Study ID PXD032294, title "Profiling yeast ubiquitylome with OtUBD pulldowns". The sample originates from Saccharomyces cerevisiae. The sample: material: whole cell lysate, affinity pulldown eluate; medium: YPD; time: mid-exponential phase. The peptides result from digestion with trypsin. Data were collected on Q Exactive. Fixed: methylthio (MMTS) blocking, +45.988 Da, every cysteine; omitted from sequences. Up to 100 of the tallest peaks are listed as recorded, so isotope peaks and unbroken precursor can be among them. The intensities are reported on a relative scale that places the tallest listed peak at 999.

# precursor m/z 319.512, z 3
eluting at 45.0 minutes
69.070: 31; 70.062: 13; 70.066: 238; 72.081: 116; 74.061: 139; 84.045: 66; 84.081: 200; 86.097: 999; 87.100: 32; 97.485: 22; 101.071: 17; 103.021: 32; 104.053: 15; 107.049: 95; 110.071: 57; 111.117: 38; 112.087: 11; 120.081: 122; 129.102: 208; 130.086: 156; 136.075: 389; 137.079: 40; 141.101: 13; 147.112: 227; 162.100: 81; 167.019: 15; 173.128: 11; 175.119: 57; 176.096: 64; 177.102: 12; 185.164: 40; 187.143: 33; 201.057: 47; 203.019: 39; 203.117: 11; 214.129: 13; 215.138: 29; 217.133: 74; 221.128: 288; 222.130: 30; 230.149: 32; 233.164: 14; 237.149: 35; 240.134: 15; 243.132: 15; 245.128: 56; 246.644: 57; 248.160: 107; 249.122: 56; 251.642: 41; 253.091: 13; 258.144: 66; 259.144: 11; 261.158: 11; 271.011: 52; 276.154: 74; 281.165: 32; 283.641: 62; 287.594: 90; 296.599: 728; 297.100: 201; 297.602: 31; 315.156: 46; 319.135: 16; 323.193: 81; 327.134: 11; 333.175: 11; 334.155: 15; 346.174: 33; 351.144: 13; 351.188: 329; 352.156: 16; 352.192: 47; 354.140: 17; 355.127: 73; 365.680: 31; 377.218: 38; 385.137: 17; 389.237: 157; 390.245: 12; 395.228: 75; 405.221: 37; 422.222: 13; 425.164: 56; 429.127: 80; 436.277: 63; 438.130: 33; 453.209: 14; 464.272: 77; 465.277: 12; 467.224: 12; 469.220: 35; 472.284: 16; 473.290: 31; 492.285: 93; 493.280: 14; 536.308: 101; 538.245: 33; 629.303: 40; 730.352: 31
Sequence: ILTHDVMK
Reliability: almost certain
Modified residues: none
Monoisotopic mass: 955.5161 Da
Bonds covered: 5 of 7
From protein: Calcium-transporting ATPase 1 (PMR1, P13586)
Protein positions: 806-813
Species: Saccharomyces cerevisiae
Neutral mass: 955.514 Da
Order not fixed by the main ion series: H4-D5, V6-M7
Ion assignments:
147.112: y1
74.061: y1²⁺
377.218: y3
629.303: y5
315.156: y5²⁺
730.352: y6
365.680: y6²⁺
422.222: y7²⁺
129.102: y1-H2O
130.086: y1-NH3
354.140: int. THD
453.209: int. THDV
467.224: int. LTHD
72.081: imm(V)
84.081: imm(K-NH3)
86.097: imm(L/I)
104.053: imm(M)
110.071: imm(H)
87.100: imm(L/I) M+1